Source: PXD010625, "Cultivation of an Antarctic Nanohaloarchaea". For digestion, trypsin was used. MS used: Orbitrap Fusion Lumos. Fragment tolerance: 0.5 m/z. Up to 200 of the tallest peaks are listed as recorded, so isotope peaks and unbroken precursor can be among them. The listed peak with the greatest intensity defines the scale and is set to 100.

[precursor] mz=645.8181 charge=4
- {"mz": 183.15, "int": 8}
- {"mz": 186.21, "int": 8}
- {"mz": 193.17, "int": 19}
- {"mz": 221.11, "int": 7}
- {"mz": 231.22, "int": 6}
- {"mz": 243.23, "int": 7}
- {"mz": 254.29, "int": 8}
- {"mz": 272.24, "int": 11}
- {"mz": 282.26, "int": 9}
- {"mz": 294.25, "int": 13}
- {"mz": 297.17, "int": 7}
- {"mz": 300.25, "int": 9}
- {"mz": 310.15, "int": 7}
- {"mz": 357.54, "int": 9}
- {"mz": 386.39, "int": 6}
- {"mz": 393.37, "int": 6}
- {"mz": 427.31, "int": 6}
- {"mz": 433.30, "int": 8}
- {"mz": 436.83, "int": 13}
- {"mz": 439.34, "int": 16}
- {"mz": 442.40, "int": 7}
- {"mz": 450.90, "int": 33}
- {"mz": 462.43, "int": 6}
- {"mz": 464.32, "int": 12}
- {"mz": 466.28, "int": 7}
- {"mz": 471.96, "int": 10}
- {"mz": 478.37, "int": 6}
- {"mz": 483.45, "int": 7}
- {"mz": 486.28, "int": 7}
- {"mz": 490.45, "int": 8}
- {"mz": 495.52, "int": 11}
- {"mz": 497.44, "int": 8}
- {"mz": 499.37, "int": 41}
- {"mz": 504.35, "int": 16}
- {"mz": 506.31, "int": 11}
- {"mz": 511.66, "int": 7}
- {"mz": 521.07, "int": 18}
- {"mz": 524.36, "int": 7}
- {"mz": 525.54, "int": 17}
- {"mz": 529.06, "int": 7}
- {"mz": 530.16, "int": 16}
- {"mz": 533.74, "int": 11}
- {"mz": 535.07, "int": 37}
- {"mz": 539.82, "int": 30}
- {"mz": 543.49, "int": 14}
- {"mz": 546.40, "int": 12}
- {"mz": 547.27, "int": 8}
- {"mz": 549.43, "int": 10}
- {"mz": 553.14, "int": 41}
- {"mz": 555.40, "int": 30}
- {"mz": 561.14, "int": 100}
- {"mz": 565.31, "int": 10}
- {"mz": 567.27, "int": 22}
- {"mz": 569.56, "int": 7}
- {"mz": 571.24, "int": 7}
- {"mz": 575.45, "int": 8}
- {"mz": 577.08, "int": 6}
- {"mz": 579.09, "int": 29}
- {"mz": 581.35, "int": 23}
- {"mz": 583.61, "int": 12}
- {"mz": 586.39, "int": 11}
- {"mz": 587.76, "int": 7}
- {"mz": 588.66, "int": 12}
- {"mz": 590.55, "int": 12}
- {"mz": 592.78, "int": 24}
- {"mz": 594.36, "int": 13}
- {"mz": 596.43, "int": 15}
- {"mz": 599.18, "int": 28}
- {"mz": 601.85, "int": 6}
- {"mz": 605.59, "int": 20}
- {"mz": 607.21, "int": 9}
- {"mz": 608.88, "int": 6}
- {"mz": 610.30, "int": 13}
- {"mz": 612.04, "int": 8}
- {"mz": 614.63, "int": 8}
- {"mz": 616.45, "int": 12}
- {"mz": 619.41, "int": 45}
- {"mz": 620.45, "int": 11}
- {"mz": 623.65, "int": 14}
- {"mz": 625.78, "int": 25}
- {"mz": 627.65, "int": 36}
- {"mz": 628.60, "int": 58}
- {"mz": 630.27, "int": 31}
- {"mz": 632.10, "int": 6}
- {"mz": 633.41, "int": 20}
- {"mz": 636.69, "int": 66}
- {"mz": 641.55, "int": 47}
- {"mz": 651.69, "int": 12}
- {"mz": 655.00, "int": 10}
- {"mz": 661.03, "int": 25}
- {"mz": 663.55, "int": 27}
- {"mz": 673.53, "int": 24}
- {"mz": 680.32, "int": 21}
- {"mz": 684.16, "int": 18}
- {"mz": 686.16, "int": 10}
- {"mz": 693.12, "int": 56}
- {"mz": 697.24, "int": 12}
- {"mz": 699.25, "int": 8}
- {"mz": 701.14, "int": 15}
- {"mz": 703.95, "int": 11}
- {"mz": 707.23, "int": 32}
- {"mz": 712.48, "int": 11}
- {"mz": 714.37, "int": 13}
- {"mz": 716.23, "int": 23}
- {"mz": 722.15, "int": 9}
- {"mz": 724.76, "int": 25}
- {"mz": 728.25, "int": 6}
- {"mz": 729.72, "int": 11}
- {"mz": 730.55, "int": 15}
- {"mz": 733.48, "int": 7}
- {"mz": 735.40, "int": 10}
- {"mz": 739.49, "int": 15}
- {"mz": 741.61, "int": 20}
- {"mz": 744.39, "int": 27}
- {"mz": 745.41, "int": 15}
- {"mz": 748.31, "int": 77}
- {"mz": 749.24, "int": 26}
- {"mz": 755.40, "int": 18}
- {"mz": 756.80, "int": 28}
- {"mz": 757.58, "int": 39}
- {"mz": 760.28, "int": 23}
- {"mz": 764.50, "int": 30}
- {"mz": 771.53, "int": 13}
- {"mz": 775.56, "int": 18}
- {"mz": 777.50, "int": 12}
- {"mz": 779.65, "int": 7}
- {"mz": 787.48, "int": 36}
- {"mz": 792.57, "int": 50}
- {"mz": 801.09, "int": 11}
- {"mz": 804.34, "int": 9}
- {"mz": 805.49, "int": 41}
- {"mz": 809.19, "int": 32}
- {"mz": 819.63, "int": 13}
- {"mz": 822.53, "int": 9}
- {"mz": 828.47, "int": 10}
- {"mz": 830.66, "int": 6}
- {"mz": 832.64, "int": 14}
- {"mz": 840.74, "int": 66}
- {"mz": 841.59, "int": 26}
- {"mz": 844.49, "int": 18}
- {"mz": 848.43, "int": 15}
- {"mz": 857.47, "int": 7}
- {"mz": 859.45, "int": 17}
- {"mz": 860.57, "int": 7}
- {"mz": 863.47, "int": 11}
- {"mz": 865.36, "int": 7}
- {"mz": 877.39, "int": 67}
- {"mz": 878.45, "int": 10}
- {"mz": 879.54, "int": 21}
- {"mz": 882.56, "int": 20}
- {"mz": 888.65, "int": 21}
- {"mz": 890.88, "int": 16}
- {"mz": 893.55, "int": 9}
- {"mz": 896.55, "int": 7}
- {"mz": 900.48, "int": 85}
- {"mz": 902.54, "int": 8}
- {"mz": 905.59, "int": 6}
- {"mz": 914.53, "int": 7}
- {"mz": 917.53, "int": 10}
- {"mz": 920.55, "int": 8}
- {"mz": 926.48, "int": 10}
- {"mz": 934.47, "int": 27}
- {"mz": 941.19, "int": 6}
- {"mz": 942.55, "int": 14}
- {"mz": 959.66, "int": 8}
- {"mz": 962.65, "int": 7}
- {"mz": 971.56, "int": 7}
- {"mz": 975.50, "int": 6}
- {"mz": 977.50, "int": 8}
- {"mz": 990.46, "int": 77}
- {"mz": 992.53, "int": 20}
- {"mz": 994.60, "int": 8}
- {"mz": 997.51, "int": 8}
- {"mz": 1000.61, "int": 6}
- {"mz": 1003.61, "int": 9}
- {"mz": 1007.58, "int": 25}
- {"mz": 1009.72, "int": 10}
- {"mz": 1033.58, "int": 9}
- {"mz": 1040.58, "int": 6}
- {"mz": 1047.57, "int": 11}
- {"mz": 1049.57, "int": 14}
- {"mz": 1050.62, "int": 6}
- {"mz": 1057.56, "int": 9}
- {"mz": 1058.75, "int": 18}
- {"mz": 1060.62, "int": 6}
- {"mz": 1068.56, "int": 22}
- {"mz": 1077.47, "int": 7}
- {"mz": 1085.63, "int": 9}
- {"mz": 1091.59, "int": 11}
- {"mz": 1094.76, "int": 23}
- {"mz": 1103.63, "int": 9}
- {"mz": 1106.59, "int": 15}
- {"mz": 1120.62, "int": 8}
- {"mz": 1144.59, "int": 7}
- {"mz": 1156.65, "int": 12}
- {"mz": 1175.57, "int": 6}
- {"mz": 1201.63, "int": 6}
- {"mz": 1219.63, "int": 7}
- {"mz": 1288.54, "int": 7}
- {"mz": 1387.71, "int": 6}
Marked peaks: 193.17 a2, 221.11 b2, 294.25 y2, 393.37 y3, 450.90 b8²⁺, 464.32 y4, 499.37 b9²⁺, 535.07 b10²⁺, 561.14 y16³⁺, 581.35 b5-H2O, 628.60 y12²⁺, 641.55 precursor-H2O⁴⁺, 663.55 b12²⁺, 693.12 y13²⁺, 707.23 y20³⁺, 714.37 b6, 748.31 y7, 749.24 y7 isotope, 771.53 b7, 787.48 y8-H2O or y22³⁺, 792.57 y15²⁺, 805.49 y8, 840.74 y16²⁺, 888.65 b16²⁺, 900.48 b8, 905.59 y17²⁺, 942.55 y9, 997.51 b9, 1009.72 b19²⁺, 1057.56 y10, 1068.56 b10, 1094.76 b21²⁺, 1156.65 y11
Ranking: {"GYIKHN[+0.9840]GEPAQEVVDHGQGVAVM[+15.9949]K": "good"}
Modified residues: deamidation on N6 and oxidation on M23; Calculated mass: 2579.2438 Da; Matched intensity: 31%; Backbone bonds with an ion: 18 of 23; Neutral mass: 2579.243 Da; Residues whose order the peaks leave open: G1-Y2, I3-K4, H5-N6, Q18-G19, M23-K24